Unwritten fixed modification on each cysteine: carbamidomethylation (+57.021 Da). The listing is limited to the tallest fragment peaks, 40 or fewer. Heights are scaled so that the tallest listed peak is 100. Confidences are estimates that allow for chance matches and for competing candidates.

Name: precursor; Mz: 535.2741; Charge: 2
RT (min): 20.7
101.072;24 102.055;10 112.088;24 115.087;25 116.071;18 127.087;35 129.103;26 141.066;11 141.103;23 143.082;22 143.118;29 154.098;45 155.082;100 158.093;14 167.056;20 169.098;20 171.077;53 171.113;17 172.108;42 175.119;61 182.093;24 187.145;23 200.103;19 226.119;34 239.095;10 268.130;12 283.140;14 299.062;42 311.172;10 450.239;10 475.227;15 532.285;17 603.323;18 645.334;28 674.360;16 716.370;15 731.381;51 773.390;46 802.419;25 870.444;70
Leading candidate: QAPGAGLGQDR
Probability: 99%
Modifications: none | Calculated monoisotopic mass: 1068.5312 Da | Mass error: +2.3 ppm | Explained intensity: 38% | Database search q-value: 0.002
Marked peaks: 101.072 a_1, 112.088 imm. R-NH3, 158.093 y_1-NH3, 172.108 a_2, 175.119 y_1, 182.093 b_2-H2O, 200.103 b_2, 226.119 internal APG, 283.140 internal PGAG, 475.227 y_4, 645.334 y_6, 716.370 y_7, 773.390 y_8, 870.444 y_9

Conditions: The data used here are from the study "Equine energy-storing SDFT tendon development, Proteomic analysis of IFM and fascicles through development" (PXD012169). Source species: Equus caballus. Conditions of this sample: material: superficial digital flexor tendon interfascicular matrix. Cleavage enzyme: trypsin. Spectra were acquired on Q Exactive.